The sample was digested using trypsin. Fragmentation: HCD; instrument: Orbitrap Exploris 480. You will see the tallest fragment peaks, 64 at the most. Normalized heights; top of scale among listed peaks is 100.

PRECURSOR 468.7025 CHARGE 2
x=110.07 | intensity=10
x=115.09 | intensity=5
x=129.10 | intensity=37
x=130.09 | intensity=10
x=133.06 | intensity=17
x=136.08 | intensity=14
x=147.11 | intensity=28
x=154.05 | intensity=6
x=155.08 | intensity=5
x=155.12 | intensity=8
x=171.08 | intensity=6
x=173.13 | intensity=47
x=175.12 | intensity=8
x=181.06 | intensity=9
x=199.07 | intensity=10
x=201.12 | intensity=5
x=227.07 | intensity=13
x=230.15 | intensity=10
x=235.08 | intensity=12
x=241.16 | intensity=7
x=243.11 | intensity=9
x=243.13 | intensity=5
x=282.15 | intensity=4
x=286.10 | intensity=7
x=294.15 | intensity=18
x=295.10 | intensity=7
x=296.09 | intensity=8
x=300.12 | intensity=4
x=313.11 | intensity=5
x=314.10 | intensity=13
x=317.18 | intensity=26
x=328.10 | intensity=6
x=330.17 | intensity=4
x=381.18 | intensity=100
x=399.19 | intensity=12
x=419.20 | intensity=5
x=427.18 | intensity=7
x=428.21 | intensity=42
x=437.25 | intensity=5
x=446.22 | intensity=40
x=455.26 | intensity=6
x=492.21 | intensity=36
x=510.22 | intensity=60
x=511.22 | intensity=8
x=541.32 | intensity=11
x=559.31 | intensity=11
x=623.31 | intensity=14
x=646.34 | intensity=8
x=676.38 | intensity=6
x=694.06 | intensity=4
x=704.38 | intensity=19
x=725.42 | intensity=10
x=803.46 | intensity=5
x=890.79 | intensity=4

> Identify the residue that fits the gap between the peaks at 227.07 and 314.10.
Measured gap 87.03 versus residue mass 87.03: a match to serine (S).

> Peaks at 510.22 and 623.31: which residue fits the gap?
They sit 113.09 apart, and that matches leucine or isoleucine (L/I) (residue mass 113.08).

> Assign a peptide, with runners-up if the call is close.
  [Gln->pyro-Glu]-QDSLESM[Oxidation]K	0.99

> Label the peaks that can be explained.
129.10 = y_1-H2O, 130.09 = y_1-NH3, 147.11 = y_1, 173.13 = int SL-CO, 199.07 = a_2, 201.12 = int SL, 227.07 = b_2, 230.15 = y_2-CH4SO, 235.08 = int SM[Oxidation], 243.13 = int LE, 286.10 = a_3, 294.15 = y_2, 296.09 = b_3-H2O, 314.10 = b_3, 317.18 = y_3-CH4SO, 381.18 = y_3, 399.19 = a_4, 427.18 = b_4, 446.22 = y_4-CH4SO, 492.21 = y_4-H2O, 510.22 = y_4, 623.31 = y_5